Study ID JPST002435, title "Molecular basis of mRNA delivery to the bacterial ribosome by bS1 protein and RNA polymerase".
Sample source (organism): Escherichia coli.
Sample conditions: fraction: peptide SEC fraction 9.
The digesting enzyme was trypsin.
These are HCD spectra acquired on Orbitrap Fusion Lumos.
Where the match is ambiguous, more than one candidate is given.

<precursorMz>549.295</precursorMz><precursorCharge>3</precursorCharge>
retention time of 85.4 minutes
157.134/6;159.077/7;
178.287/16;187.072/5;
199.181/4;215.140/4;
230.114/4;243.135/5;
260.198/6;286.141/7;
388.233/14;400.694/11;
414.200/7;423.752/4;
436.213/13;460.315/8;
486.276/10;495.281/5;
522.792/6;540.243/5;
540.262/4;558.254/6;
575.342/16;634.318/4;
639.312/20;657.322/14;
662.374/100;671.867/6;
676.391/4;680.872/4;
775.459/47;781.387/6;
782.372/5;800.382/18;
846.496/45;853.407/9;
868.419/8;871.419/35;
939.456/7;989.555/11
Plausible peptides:
#1 ADVQGSVE[+14.0157]AISDSLLK, probability 90%
Theoretical neutral mass: 1644.8570 Da
Explained intensity: 82%
Backbone bonds with an ion: 11 of 15
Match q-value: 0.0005
Neutral mass: 1644.863 Da
Residues whose order the peaks leave open: A1-D2, G5-S6, S13-L14, L15-K16
Peak labels:
159.077,a2
187.072,b2
215.140,int VE[+14.0157]-CO
243.135,int VE[+14.0157]
260.198,y2
286.141,b3
388.233,y7++
414.200,b4
423.752,y8++
460.315,y4
486.276,y9-H2O++
495.281,y9++
540.243,b6-H2O
558.254,b6
575.342,y5
639.312,b7-H2O
657.322,b7
662.374,y6
671.867,y13-H2O++
680.872,y13++
775.459,y7
782.372,b8-H2O
800.382,b8
846.496,y8
853.407,b9-H2O
871.419,b9
989.555,y9